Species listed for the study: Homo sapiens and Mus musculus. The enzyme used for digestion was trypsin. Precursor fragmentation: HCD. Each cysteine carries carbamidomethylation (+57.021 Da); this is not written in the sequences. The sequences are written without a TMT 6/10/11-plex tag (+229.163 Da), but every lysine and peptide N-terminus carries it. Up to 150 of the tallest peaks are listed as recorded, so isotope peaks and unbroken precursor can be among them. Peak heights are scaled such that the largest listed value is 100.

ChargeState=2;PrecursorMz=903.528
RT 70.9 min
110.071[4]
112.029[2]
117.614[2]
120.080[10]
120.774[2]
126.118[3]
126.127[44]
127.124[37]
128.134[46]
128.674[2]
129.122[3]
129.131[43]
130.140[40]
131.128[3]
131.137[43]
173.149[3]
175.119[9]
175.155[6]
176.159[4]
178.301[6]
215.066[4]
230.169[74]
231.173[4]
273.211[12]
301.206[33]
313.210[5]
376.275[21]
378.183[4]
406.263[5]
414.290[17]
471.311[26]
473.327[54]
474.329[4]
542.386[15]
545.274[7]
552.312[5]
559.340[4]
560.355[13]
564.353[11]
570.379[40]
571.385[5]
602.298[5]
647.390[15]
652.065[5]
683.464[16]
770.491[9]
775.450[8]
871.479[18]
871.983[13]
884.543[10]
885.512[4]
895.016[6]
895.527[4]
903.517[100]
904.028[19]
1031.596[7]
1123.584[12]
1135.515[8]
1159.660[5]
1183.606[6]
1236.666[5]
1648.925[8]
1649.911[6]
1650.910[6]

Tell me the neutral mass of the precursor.
1805.041 Da. Working: subtract the proton mass 1.00728 from the m/z, then multiply by 2.

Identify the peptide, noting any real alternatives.
ALGVISNFQSSPK
Estimated confidence: 0.99

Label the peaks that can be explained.
m/z 120.080: imm. F
m/z 126.118: tag reporter
m/z 126.127: tag reporter
m/z 127.124: tag reporter
m/z 128.134: tag reporter
m/z 129.131: tag reporter
m/z 130.140: tag reporter
m/z 131.137: tag reporter
m/z 230.169: intact tag
m/z 231.173: intact tag 13C
m/z 273.211: a1
m/z 301.206: b1
m/z 376.275: y1
m/z 414.290: b2
m/z 471.311: b3
m/z 473.327: y2
m/z 474.329: y2 13C
m/z 542.386: a4
m/z 560.355: y3
m/z 570.379: b4
m/z 571.385: b4 13C
m/z 647.390: y4
m/z 683.464: b5
m/z 770.491: b6
m/z 775.450: y5
m/z 884.543: b7
m/z 895.016: parent-NH3++
m/z 1031.596: b8
m/z 1123.584: y8
m/z 1159.660: b9
m/z 1236.666: y9